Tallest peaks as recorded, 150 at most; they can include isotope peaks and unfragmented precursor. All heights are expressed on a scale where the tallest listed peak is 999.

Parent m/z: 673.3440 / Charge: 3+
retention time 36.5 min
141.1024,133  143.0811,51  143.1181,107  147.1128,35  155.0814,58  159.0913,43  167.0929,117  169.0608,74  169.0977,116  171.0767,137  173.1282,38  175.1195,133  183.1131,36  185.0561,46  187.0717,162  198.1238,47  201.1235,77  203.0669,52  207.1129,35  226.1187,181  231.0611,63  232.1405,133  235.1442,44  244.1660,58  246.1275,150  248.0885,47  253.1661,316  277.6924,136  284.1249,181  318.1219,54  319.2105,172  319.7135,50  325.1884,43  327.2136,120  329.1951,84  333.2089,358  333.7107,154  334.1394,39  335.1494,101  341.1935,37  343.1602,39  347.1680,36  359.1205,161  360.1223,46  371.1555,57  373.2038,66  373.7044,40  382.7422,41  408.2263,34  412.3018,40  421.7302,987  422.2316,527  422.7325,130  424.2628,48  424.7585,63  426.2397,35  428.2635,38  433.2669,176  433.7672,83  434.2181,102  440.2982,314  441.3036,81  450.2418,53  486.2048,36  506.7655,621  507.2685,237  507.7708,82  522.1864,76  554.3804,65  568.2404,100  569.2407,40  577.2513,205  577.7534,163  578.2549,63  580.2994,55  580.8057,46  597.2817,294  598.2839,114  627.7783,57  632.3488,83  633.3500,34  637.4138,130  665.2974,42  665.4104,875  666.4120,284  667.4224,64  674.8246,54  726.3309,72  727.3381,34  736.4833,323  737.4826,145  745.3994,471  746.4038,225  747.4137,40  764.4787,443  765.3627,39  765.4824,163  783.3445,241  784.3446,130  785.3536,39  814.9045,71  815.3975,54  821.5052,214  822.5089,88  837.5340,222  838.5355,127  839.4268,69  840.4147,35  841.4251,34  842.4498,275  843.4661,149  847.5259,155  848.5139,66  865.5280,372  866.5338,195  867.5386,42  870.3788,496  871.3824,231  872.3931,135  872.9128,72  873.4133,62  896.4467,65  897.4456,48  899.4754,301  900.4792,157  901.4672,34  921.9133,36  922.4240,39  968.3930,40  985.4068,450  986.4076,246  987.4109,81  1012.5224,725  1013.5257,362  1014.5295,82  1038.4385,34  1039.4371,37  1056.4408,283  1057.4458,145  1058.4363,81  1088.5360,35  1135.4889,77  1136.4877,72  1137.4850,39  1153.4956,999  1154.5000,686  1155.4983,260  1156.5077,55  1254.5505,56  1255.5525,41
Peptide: (cam)-LRLPQVTPADSGEYVC(cam)R
Certainty: 0.70
Precursor neutral mass: 2017.010 Da
Peak annotations: y10 1153.4956, b5 665.4104, y10+i 1154.5000, y7 870.3788, y8 985.4068, b6 764.4787, b7 865.5280, b5(2+) 333.2089, a6 736.4833, b3 440.2982, y4 597.2817, b5+i 666.4120, y9 1056.4408, y10+2i 1155.4983, y8+i 986.4076, y6 783.3445, y7+i 871.3824, a7 837.5340, y10(2+) 577.2513, b7+i 866.5338, int(PAD) 284.1249, int(PQ) 226.1187, b7(2+) 433.2669, y10(2+)+i 577.7534, b6+i 765.4824, int(AD) 187.0717, b5(2+)+i 333.7107, a6+i 737.4826, y9+i 1057.4458, y7+2i 872.3931, y1 175.1195, int(PA-CO) 141.1024, y6+i 784.3446, a5 637.4138, a7+i 838.5355, b2 327.2136, int(PA) 169.0977, y4+i 598.2839, a1 143.1181, y3 434.2181, y2 335.1494, y10-H2O(2+) 568.2404, b7(2+)+i 433.7672, b3+i 441.3036, y8+2i 987.4109, y10-H2O 1135.4889, int(VT) 201.1235, y5 726.3309, y10-H2O+i 1136.4877, y10(2+)+2i 578.2549, b7-NH3(2+) 424.7585, y11(2+) 627.7783, int(PADS) 371.1555, y11 1254.5505, y10+3i 1156.5077, y2-NH3 318.1219, int(DS) 203.0669, b7-H2O(2+) 424.2628, int(PQ-CO) 198.1238, int(DS-H2O) 185.0561, int(PQV) 325.1884, b7+2i 867.5386, b6(2+) 382.7422, y11+i 1255.5525, a3 412.3018, y6+2i 785.3536, y10-H2O+2i 1137.4850, int(VT-CO) 173.1282, y9-H2O+i 1039.4371, int(VT-H2O) 183.1131, y9-H2O 1038.4385, y5+i 727.3381

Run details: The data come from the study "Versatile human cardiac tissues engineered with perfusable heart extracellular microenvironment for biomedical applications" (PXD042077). The sample is from Sus scrofa domesticus. Digestion was done with trypsin. The measurements used Q Exactive HF as the mass spectrometer and HCD for fragmentation.